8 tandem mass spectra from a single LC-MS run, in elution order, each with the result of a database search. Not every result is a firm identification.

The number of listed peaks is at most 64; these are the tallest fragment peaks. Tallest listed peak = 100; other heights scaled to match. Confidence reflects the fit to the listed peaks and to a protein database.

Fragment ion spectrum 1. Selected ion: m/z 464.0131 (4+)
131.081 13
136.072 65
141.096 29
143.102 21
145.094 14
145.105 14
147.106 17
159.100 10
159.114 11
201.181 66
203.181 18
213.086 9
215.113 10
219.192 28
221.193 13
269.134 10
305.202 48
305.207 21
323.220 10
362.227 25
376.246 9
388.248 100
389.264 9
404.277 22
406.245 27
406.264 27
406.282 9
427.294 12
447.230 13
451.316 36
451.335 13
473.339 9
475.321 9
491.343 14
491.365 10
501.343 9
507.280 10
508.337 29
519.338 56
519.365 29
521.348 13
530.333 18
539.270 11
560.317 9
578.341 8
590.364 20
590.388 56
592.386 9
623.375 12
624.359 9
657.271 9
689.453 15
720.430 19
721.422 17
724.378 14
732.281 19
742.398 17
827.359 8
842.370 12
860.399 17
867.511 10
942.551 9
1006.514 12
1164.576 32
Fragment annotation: 406.264 (b(1)); 451.316 (y(1)); 491.343 (a(2)); 501.343 (b(2)-H2O); 508.337 (y(2)); 519.338 (b(2)); 539.270 (y(7)²⁺); 590.388 (b(3)); 689.453 (b(4)); 724.378 (y(11)²⁺); 742.398 (y(4)); 1006.514 (y(6)); 1164.576 (y(8))
Possible identities:
* [iTRAQ8plex]-TLAVSATYPDGK[iTRAQ8plex] and a sodium ion in place of a proton (+21.982 Da), position not fixed by the fragments, 90%
Source protein: Lectin (Ahy_B09g098987, A0A444XSL0)

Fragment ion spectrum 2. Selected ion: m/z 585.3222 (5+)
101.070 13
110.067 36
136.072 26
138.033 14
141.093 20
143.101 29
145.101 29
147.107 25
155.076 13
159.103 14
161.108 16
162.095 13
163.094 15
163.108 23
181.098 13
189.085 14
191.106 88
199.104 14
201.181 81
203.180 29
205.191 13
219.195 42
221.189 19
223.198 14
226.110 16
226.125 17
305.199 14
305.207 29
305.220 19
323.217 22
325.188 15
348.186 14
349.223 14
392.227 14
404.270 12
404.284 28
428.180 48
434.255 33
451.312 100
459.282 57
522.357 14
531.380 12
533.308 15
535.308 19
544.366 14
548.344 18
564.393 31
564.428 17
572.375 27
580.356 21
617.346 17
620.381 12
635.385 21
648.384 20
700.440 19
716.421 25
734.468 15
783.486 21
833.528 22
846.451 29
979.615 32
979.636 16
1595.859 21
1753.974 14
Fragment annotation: 101.070 (Q immonium); 110.067 (H immonium); 305.207 (cleaved tag); 451.312 (y(1)); 459.282 (b(2)); 544.366 (a(3)); 564.393 (y(2)); 1595.859 (y(12))
Possible identities:
* [iTRAQ8plex]-PGLQTVPTNDPQVQDAANHAIK[iTRAQ8plex], 50%

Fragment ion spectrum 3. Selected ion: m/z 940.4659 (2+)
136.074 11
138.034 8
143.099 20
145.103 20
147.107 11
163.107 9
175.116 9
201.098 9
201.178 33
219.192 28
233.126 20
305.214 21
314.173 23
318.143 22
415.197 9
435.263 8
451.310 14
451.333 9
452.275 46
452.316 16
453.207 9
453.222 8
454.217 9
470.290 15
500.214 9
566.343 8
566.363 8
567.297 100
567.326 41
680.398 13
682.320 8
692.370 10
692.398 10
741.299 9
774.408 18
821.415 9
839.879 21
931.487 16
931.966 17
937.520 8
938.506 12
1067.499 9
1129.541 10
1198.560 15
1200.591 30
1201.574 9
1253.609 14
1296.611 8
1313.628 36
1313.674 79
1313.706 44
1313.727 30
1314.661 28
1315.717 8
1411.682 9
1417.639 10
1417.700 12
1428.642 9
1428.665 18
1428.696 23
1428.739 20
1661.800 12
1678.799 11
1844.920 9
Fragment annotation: 175.116 (y(1)); 305.214 (cleaved tag); 435.263 (y(3)); 452.275 (b(1)); 567.297 (b(2)); 680.398 (b(3)); 692.370 (y(5)); 821.415 (y(6)); 931.487 (precursor-H2O²⁺); 931.966 (precursor-NH3²⁺); 1129.541 (y(9)); 1200.591 (y(10)); 1296.611 (y(11)-NH3); 1313.674 (y(11)); 1411.682 (y(12)-NH3); 1428.665 (b(10)-NH3); 1428.696 (y(12))
Possible identities:
* [iTRAQ8plex]-FN[Deamidated]LAGNHEQEFLR, 99%
Chemical formula: C77[13C]7H126N23[15N]O25
Share of listed intensity explained: 37%
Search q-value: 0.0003

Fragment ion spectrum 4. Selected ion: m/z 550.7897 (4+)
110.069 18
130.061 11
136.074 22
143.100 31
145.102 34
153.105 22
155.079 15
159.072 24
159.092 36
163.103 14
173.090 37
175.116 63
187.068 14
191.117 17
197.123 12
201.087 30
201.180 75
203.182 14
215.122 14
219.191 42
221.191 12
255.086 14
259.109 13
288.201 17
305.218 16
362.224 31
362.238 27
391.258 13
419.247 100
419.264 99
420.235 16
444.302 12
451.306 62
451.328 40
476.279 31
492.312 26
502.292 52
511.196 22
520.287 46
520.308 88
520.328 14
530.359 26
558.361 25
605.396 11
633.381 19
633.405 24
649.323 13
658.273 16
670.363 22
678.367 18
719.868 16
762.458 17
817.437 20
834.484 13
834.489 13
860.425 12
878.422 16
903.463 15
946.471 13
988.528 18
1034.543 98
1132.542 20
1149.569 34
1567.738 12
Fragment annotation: 175.116 (y(1)); 391.258 (a(1)); 419.264 (b(1)); 444.302 (y(3)); 492.312 (a(2)); 502.292 (b(2)-H2O); 520.308 (b(2)); 605.396 (a(3)); 633.381 (b(3)); 670.363 (y(5)-NH3); 719.868 (y(12)²⁺); 817.437 (y(6)-NH3); 946.471 (y(7)-NH3); 1034.543 (y(8)); 1132.542 (y(9)-NH3); 1149.569 (y(9)); 1567.738 (y(13))
Possible identities:
* [iTRAQ8plex]-NTLEAAFN[Deamidated]AEFNEIRR, 95%
Chemical formula: C89[13C]7H150N27[15N]O31
Share of listed intensity explained: 35%
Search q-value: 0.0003

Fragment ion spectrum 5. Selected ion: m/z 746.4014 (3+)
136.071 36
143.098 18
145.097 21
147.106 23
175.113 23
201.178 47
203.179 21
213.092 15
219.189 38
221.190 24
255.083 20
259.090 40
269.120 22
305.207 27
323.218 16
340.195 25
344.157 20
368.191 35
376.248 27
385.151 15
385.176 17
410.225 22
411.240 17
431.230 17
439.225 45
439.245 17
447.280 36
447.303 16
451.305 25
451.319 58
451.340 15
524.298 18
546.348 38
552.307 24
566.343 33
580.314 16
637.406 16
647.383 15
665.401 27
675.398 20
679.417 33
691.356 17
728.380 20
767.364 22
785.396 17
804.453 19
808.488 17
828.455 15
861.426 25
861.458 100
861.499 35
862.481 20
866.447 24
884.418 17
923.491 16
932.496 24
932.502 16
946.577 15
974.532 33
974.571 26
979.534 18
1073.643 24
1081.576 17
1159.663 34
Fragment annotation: none made
Possible identities: unidentified

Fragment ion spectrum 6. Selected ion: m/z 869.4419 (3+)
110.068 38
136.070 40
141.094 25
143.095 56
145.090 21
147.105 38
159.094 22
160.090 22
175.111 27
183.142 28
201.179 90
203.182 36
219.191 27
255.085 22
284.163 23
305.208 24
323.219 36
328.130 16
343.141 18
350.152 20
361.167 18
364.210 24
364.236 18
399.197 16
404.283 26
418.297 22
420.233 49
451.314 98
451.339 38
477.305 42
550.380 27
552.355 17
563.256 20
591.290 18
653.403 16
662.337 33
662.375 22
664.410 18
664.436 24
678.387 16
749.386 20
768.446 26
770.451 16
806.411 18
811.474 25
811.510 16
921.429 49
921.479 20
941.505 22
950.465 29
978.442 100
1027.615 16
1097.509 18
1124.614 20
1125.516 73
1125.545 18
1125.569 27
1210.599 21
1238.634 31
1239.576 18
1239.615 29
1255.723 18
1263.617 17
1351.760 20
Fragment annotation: 420.233 (b(1)); 451.314 (y(1)); 550.380 (y(2)); 662.337 (b(4)); 664.436 (y(3)); 749.386 (b(5)); 811.510 (y(4)); 921.429 (b(7)); 978.442 (b(8)); 1125.516 (b(9)); 1125.569 (y(7)-NH3); 1238.634 (y(8)-NH3); 1351.760 (y(9)-NH3)
Possible identities:
* [iTRAQ8plex]-DGNASGN[Deamidated]GFLLLDSEFNVK[iTRAQ8plex], 98%
Chemical formula: C101[13C]14H180N28[15N]2O38
Share of listed intensity explained: 31%
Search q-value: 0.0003

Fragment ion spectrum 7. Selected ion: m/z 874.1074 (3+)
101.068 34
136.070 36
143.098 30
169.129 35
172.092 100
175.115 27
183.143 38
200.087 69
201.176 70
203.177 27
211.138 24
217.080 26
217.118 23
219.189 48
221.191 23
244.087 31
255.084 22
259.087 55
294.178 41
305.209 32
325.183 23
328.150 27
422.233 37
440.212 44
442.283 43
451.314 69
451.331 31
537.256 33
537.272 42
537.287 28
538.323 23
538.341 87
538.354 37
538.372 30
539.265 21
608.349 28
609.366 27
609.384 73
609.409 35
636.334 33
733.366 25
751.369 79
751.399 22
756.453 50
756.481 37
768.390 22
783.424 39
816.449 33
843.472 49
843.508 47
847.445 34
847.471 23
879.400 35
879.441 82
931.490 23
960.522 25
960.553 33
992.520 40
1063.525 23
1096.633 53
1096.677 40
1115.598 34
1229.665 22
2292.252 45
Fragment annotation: 451.314 (y(1)); 538.354 (y(2)); 608.349 (y(3)-NH3); 992.520 (y(19)²⁺)
Possible identities:
* [iTRAQ8plex]-YAPGLGTGN[Deamidated]GQSRSTAGGGSSK[iTRAQ8plex] isolated at M+1, 20%
* [iTRAQ8plex]-YAPGLGTGN[Deamidated]GQ[Deamidated]SRSTAGGGSSK[iTRAQ8plex], 15%
A deamidated peptide is hard to tell from a heavier isotope of the unmodified one.

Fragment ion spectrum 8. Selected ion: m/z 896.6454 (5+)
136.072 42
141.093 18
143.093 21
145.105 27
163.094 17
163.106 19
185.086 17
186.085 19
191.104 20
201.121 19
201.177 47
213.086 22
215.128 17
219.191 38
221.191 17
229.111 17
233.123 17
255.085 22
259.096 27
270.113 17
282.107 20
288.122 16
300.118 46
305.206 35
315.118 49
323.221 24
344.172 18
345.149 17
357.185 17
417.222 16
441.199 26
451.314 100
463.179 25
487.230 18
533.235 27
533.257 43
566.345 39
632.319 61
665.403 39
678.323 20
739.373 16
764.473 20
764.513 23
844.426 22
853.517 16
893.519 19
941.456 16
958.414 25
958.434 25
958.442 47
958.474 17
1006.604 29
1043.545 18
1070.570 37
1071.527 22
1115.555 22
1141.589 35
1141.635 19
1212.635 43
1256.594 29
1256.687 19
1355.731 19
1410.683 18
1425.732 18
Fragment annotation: 282.107 (int. PSD-H2O); 300.118 (int. PSD); 451.314 (y(1)); 463.179 (int. PSDY); 533.257 (b(4)); 566.345 (y(2)); 632.319 (b(5)); 665.403 (y(3)); 764.473 (y(4)); 893.519 (y(5)); 958.434 (b(9)); 1006.604 (y(6)); 1071.527 (b(10)); 1212.635 (y(19)²⁺); 1256.594 (b(12))
Possible identities:
* FRNDVPDGGLANVAATVMNLHGFVAPSDYETTLIEVVDK[iTRAQ8plex], 90%
Chemical formula: C192[13C]7H312N51[15N]O63S
Share of listed intensity explained: 33%
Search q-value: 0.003

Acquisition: The sample derives from Arachis hypogaea. Experimental condition: run type: fraction series; material: shell; extract: high-pH reversed-phase peptide fraction; itraq channels: mixed treatment conditions. Protein digestion was performed with trypsin. The experiment used TripleTOF 5600 as its mass spectrometer.